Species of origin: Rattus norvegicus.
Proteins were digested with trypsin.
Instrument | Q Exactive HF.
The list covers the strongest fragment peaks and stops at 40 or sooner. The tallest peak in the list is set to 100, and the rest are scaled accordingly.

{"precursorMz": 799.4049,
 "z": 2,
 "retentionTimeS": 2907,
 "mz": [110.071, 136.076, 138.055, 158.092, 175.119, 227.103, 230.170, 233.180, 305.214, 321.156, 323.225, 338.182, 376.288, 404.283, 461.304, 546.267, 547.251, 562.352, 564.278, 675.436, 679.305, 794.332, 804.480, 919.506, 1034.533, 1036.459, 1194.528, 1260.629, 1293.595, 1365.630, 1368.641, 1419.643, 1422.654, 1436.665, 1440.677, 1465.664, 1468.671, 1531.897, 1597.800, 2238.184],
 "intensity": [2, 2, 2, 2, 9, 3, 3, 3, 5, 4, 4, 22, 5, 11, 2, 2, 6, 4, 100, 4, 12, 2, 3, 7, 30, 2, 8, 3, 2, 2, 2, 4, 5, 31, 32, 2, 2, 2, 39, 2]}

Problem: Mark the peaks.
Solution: 136.076 imm(Y), 158.092 y1-17, 175.119 y1, 227.103 PE internal, 305.214 tag ion, 321.156 y2-17, 338.182 y2, 376.288 a1, 404.283 b1, 461.304 b2, 546.267 y4-18, 547.251 y4-17, 562.352 b3, 564.278 y4, 675.436 b4, 679.305 y5, 794.332 y6, 804.480 b5, 919.506 b6, 1034.533 b7, 1036.459 y8, 1194.528 y10, 1260.629 b9, 1597.800 prec

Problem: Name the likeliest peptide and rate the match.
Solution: [TMTpro]-VGTIEDDPEYR (prob. 0.99)

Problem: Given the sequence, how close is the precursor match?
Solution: Error in ppm: -0.2 (calculated m/z 799.4051).